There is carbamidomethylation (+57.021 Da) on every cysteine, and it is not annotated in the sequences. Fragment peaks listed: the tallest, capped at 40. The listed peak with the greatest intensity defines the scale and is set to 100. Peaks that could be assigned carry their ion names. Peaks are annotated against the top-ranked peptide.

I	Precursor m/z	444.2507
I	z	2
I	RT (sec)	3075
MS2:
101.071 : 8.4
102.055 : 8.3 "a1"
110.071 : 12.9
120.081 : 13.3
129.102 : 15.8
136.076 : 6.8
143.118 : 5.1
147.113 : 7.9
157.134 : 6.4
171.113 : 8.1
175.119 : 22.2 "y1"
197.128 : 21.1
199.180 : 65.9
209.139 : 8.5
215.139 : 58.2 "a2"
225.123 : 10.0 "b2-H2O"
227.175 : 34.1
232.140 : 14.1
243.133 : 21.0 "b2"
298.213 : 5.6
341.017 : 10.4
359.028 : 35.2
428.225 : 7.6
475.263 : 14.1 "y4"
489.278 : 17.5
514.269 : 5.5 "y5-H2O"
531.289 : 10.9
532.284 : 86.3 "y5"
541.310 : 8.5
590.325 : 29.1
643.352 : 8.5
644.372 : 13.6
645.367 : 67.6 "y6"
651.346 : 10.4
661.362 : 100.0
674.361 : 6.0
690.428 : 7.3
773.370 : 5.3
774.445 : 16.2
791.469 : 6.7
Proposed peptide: ELLGSNVR
Posterior probability: 98%
Molecular formula: C37H66N12O13; Calculated mass: 886.4872 Da; Share of listed intensity explained: 36%; Backbone bonds with an ion: 4 of 7; Observed mass: 886.487 Da; Stretches of unproven order: E1-L2, S5-V7

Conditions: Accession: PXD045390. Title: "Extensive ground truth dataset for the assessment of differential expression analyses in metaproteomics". Proteins were proteolysed with trypsin. Run on Orbitrap Exploris 480, fragmented with HCD.